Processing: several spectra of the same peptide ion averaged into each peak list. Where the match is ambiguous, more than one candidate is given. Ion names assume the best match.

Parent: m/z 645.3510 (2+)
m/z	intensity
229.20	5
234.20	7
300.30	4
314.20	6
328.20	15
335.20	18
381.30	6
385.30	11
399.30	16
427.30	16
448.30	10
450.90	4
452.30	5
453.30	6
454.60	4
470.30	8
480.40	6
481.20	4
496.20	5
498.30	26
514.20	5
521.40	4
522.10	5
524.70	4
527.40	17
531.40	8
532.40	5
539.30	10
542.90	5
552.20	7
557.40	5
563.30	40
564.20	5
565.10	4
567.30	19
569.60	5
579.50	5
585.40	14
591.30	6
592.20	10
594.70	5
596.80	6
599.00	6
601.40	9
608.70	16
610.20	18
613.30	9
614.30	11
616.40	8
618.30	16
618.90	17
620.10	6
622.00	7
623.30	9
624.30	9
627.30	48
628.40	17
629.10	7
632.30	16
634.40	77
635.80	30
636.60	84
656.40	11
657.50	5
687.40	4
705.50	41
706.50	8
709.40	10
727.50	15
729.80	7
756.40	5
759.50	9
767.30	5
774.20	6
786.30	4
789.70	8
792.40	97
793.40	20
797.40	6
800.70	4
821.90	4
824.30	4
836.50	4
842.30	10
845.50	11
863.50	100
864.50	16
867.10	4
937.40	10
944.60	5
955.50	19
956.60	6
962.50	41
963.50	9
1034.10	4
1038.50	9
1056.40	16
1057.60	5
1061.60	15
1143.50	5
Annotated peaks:
| m/z | ion |
|---|---|
| 234.20 | y2 |
| 335.20 | y3 |
| 448.30 | y4 |
| 563.30 | y5 |
| 634.40 | y6 |
| 705.50 | y7 |
| 792.40 | y8 |
| 863.50 | y9 |
| 962.50 | y10 |
| 1061.60 | y11 |
| 531.40 | y11^2 |
| 229.20 | b2 |
| 328.20 | b3 |
| 427.30 | b4 |
| 498.30 | b5 |
| 585.40 | b6 |
| 656.40 | b7 |
| 727.50 | b8 |
| 842.30 | b9 |
| 955.50 | b10 |
| 1143.50 | b12 |
| 616.40 | y6-H2O |
| 687.40 | y7-H2O |
| 944.60 | y10-H2O |
| 567.30 | b6-H2O |
| 709.40 | b8-H2O |
| 1038.50 | b11-H2O |
| 399.30 | a4 |
| 470.30 | a5 |
| 636.60 | precursor-H2O^2 |
| 564.20 | y5 13C |
| 657.50 | b7 13C |
| 706.50 | y7 13C |
| 793.40 | y8 13C |
| 864.50 | y9 13C |
| 956.60 | b10 13C |
| 963.50 | y10 13C |
Likeliest peptide: LDVVASAADITSK
How sure: 99%
Molecular formula: C55H96N14O21; Calculated mass: 1288.6874 Da; Explained intensity: 61%; Bonds covered: 11 of 12; Stretches of unproven order: L1-D2

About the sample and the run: Sample origin: Schizosaccharomyces pombe. Peptides were fragmented with CID. Fragment tolerance: 0.5 m/z.